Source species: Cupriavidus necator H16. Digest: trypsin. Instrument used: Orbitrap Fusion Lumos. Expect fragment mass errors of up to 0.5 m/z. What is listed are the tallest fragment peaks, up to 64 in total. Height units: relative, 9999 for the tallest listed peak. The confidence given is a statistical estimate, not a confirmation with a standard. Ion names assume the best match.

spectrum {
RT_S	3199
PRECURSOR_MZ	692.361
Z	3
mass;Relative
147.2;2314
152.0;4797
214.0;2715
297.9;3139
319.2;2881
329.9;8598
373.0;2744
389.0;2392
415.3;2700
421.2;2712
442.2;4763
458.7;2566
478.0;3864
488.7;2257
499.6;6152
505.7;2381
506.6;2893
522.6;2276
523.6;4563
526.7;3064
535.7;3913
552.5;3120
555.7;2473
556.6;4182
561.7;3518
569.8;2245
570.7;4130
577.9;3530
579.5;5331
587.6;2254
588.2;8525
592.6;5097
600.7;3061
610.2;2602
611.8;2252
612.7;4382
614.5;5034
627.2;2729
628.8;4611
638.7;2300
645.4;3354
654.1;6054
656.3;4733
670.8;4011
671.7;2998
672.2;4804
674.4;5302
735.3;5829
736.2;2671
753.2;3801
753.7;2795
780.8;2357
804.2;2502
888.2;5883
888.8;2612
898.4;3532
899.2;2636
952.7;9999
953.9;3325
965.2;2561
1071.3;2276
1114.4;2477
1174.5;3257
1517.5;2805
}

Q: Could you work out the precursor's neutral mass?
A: 2074.061 Da, the result of (m/z minus 1.00728) times 3.

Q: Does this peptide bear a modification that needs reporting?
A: Yes, modified as follows: oxidation on M14.

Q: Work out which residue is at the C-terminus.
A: K, lysine.

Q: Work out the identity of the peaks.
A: 147.2 -> y1 | 735.3 -> y6 | 1174.5 -> y10 | 587.6 -> y10++ | 645.4 -> y11++ | 753.2 -> y13++ | 888.2 -> y16++ | 592.6 -> y16+++ | 442.2 -> b5 | 499.6 -> b10++ | 670.8 -> b13++ | 965.2 -> b18++ | 736.2 -> y6 iso1

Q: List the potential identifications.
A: AVEAAKTDDPDKVM(ox)AELKK (firm)

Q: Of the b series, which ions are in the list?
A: b5, b10, b13 and b18.

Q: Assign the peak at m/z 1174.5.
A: You are looking at y10 at m/z 1174.5, which corresponds to the last 10 residues (PDKVMAELKK), charge 1+.